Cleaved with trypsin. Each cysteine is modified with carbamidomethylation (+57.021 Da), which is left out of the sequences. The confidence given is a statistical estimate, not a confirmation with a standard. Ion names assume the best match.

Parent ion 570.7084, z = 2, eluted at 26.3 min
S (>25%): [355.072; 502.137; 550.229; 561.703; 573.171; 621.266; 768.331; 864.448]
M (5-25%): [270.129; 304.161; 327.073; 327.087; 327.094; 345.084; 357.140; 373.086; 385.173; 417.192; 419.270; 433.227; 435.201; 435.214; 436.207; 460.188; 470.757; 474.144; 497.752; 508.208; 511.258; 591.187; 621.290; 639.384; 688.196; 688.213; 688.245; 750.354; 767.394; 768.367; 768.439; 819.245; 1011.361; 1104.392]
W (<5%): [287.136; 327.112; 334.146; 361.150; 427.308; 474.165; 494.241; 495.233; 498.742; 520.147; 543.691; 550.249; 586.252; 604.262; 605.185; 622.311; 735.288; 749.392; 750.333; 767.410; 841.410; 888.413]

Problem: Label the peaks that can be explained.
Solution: 304.161 = y2 +ER, 435.201 = y3 +M, 550.229 = y4 +D, 621.266 = y5 +A, 768.331 = y6 +F, 1011.361 = y7 +Y[Phospho], 520.147 = b3 +EY[Phospho]F, 591.187 = b4 +A, 287.136 = y2-NH3, 417.192 = y3-H2O, 355.072 = b2-H2O, 502.137 = b3-H2O, 573.171 = b4-H2O, 688.196 = b5-H2O, 819.245 = b6-H2O, 345.084 = a2, 561.703 = parent-H2O 2+

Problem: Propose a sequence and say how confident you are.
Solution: EY[Phospho]FADMER (confident)